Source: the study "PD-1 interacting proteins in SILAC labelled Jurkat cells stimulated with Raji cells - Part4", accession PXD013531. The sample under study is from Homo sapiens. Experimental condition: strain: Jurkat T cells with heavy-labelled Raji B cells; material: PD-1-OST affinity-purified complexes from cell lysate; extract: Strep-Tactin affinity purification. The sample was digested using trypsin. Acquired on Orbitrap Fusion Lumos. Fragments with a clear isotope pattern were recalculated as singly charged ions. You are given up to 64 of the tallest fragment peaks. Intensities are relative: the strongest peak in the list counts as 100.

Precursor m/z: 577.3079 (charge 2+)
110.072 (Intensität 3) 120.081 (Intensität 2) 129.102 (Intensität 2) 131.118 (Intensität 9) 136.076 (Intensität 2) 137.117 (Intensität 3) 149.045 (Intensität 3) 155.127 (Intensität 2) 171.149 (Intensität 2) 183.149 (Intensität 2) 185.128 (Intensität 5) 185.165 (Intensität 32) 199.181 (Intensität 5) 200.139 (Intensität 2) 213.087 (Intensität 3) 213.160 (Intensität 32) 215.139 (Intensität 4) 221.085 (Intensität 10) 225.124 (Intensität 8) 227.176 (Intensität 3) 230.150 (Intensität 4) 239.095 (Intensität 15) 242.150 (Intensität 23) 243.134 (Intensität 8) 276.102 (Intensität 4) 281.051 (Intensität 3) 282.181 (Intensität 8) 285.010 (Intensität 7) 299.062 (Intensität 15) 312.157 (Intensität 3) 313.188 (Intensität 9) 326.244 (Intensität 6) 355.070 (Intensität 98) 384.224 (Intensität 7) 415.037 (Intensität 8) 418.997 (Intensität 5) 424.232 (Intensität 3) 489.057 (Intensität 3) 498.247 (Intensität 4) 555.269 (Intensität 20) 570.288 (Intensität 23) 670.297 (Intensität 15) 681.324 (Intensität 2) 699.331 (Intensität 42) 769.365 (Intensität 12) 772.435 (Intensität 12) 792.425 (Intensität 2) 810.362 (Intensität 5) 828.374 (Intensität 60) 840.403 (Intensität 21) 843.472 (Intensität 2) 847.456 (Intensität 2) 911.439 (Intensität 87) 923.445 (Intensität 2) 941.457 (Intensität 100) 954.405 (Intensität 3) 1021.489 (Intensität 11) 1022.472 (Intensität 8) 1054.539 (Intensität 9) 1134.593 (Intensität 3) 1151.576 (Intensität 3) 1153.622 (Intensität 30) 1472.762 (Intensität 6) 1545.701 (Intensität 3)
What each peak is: y(1) at 185.128; a(2) at 185.165; b(2) at 213.160; y(2) at 313.188; b(3) at 326.244; y(3) at 384.224; y(5) at 570.288; y(6)-H2O at 681.324; y(6) at 699.331; y(7)-H2O at 810.362; y(7) at 828.374; y(8)-H2O at 923.445; y(8) at 941.457; y(9) at 1054.539
Best match: VLLEEGEAQR(+10.01) [firm]
Modifications: a heavy SILAC label on R10
Formula: C42[13C]6H82N10[15N]4O18
Source protein: Ubiquitin-like protein 4A (UBL4A, P11441)
Residues the ladder does not order: G6-E7